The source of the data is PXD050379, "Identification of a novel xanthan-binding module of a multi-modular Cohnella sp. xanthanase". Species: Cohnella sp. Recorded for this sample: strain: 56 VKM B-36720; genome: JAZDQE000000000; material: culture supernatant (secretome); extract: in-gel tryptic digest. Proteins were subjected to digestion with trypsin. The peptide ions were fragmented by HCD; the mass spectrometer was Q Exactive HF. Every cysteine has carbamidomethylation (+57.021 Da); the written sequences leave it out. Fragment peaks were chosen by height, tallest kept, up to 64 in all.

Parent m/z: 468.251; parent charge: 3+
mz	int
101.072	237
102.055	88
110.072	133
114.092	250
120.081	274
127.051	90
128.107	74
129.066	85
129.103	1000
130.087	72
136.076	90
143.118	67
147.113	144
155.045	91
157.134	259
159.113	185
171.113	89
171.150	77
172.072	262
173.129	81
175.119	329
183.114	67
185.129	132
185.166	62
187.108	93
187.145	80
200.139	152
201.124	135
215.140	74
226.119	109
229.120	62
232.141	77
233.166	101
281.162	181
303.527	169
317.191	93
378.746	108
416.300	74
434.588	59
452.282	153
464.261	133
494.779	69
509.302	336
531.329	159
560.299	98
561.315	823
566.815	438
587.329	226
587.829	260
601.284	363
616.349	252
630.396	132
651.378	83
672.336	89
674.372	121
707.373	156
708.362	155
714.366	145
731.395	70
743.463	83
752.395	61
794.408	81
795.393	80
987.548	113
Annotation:
- y1, 175.12
- y3, 317.19
- y4, 464.26
- y5, 561.32
- y5^2, 281.16
- b5, 601.28
- b6, 714.37
- imm(Q), 101.07
- imm(E), 102.06
- imm(F), 120.08
Putative peptide: KELDDLQPFAAR
P(correct): 99%
Modified residues: none | Molecular formula: C62H99N17O20 | Explained intensity: 25% | Bond coverage: 6 of 11 | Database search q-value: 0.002